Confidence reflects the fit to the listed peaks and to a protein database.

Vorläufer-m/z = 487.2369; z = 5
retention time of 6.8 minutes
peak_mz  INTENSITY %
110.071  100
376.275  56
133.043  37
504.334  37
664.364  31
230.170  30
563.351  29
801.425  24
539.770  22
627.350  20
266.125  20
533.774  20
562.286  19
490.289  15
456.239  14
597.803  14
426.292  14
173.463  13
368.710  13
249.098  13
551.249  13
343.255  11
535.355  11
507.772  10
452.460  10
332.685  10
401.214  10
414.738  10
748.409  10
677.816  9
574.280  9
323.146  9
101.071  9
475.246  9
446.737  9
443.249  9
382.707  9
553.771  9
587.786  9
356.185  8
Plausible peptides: {"[TMT6plex]-LM[Oxidation]HHQGEC[Carbamidomethyl]AGHQHC[Carbamidomethyl]QK[TMT6plex]": 0.99}
PTMs: a TMT 6/10/11-plex tag on the N-terminus, oxidation on M2, carbamidomethylation on C8, carbamidomethylation on C14 and a TMT 6/10/11-plex tag on K16
Monoisotopic mass: 2431.1462 Da
Precursor mass error: +0.8 ppm
Bond coverage: 14 of 15
Protein's organism: Homo sapiens
Annotation: y1 = 376.275, y2 = 504.334, y3 = 664.364, y3++ = 332.685, y4 = 801.425, y4++ = 401.214, y6++ = 533.774, y6+++ = 356.185, y7++ = 562.286, y8++ = 597.803, y9++ = 677.816, b1 = 343.255, b2 = 490.289, b3 = 627.350, b4++ = 382.707, b5++ = 446.737, b6++ = 475.246, b7++ = 539.770, y7-NH3++ = 553.771, b2-CH4SO = 426.292, b3-CH4SO = 563.351, int HQ = 266.125, int HQG = 323.146, Imm-Q = 101.071, Imm-H = 110.071, Imm-C(cam) = 133.043, cleaved tag = 230.170

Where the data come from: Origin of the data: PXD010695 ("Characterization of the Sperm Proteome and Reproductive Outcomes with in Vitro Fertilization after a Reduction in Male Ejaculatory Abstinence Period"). Material from Homo sapiens was analysed. Sample conditions: material: sperm from semen; clinical group: normal. enzyme=trypsin. Tandem mass spectra were obtained on Orbitrap Fusion by means of HCD fragmentation.